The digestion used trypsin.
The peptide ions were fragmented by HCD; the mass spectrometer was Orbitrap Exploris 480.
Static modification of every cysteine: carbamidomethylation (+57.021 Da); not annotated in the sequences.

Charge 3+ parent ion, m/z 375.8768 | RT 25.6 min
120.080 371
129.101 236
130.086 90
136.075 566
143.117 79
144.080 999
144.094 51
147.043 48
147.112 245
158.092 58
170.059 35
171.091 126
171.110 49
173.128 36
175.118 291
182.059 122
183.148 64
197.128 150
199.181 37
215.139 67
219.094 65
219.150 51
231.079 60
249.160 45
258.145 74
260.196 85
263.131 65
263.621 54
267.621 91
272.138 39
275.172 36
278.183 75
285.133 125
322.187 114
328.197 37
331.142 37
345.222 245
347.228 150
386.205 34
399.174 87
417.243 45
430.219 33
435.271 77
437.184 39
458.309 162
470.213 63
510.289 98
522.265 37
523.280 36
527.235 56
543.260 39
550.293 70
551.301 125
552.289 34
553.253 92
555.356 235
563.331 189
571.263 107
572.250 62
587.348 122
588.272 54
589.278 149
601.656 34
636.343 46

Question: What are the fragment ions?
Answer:
- 175.118: y1 +R
- 345.222: y3 +GI
- 458.309: y4 +L
- 555.356: y5 +P
- 278.183: y5++
- 285.133: b2 +FH
- 399.174: b3 +N
- 470.213: b4 +A
- 571.263: b5 +T
- 158.092: y1-NH3
- 328.197: y3-NH3
- 553.253: b5-H2O
- 120.080: immonium F

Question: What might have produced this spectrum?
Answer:
  FHNATPLGIR - high, 99%

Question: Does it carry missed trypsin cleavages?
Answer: No, none.